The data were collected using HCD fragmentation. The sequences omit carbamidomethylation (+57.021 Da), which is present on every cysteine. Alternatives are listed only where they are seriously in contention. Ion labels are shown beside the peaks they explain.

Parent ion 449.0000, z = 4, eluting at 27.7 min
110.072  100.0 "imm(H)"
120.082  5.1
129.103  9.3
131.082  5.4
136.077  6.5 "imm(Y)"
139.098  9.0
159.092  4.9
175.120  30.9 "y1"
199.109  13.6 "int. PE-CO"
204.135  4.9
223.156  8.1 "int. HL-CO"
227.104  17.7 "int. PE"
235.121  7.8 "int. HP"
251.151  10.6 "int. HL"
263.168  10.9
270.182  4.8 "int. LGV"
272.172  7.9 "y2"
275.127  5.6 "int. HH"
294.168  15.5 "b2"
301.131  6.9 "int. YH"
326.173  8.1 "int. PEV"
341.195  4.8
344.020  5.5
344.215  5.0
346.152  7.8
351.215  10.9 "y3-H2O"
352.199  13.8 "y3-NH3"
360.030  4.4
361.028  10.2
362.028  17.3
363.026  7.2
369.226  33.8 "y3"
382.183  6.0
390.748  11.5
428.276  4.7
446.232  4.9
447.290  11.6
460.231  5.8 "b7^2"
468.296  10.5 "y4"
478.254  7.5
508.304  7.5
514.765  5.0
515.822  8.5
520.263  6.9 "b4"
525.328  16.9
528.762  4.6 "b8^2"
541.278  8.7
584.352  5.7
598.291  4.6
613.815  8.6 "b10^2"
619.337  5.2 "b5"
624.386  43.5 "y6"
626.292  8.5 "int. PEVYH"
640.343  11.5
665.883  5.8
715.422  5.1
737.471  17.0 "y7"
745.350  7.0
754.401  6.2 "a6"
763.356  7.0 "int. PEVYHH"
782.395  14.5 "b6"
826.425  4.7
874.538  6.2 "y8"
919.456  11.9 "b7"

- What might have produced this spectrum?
  RHPEVYHHLGVVPPR
Conf.: 0.99